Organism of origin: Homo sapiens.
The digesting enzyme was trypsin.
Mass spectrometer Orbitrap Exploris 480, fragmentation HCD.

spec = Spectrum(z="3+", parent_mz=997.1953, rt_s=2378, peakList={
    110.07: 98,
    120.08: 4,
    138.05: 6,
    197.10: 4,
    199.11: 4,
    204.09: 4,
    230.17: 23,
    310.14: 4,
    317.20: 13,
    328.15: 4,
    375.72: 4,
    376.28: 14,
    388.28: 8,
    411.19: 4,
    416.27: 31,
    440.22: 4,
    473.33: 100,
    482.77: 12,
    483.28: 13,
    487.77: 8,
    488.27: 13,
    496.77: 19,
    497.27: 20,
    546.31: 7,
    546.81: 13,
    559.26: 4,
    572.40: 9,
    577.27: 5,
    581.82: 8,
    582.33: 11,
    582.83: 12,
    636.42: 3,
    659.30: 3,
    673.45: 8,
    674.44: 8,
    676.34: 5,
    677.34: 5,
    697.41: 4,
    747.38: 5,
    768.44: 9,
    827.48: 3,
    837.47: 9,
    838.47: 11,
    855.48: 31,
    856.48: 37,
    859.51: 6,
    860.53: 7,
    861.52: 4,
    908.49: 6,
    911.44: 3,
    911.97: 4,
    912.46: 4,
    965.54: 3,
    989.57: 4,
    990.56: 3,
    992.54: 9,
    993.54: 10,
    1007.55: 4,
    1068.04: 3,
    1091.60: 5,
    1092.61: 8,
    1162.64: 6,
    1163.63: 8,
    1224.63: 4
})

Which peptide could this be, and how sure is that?
* [TMT6plex]-SVPPSASHVAPTETFTYEWTVPK[TMT6plex] [99%]

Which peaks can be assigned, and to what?
y1 +K[TMT6plex] = 376.28, y2 +P = 473.33, y3 +V = 572.40, y4 +T = 673.45, y16 2+ = 1068.04, b1 +[TMT6plex]-S = 317.20, b2 +V = 416.27, b5 +PPS = 697.41, b6 +A = 768.44, b7 +S = 855.48, b8 +H = 992.54, b8 2+ = 496.77, b9 +V = 1091.60, b9 2+ = 546.31, b10 +A = 1162.64, b10 2+ = 581.82, b7-H2O = 837.47, b8-H2O 2+ = 487.77, a2 = 388.28, a7 = 827.48, internal PT = 199.11, internal PTE-H2O = 310.14, internal PTE = 328.15, internal PPSAS = 440.22, internal PPSASH = 577.27, Imm-H = 110.07, Imm-F = 120.08, whole tag = 230.17, b8 2+ M+1 = 497.27, b10 2+ M+1 = 582.33, b10 2+ M+2 = 582.83, b8 M+1 = 993.54

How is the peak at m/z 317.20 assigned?
mz=317.20; ion=b1; description=the first residue (S), charge 1+